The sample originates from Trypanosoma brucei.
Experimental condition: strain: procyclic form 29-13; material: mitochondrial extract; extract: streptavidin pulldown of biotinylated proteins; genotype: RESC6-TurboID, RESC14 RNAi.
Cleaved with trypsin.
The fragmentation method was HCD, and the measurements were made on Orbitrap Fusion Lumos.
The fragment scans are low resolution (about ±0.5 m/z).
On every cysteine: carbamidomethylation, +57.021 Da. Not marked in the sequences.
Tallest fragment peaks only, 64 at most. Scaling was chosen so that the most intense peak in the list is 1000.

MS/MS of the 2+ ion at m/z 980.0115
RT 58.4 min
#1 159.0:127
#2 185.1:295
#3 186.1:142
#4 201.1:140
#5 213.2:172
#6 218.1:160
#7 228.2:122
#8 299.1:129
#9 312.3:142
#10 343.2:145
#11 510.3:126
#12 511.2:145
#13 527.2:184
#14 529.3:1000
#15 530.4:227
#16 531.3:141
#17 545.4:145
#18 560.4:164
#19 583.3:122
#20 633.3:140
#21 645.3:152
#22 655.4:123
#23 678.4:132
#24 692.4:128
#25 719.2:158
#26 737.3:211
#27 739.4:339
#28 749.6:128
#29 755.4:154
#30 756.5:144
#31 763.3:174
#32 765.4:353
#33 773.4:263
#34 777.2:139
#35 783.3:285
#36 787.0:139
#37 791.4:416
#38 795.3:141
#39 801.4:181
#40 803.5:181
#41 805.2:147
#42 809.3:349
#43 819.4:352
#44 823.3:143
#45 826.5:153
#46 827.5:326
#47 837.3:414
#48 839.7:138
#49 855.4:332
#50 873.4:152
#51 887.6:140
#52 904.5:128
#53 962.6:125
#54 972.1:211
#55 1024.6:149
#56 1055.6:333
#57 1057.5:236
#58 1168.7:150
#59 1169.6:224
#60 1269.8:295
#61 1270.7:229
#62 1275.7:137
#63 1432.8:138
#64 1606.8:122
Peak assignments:
  218.1 y2
  529.3 y5
  739.4 y7
  826.5 y8
  1055.6 y10
  1168.7 y11
  1269.8 y12
  1432.8 y13
  185.1 b2
  527.2 b5
  791.4 b7
  904.5 b8
  201.1 y2-NH3
  511.2 y5-H2O
  765.4 y14-H2O 2+
  510.3 b5-NH3
  773.4 b7-H2O
  887.6 b8-NH3
  763.3 a7
  530.4 y5 M+1
  1270.7 y12 M+1
Ranking:
1. LALNDYTLDNSPIPDVAK - secure, 99%
PTMs: none; Elemental formula: C87H139N21O30; Calculated monoisotopic mass: 1957.9997 Da; Mass error: +4.5 ppm; Share of listed intensity explained: 41%; Bonds covered: 9 of 17; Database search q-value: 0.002; Cleavage: one end was not made by the enzyme; Order taken from the database: L1-A2, L3-D5, D9-N10, P12-I13, P14-V16, A17-K18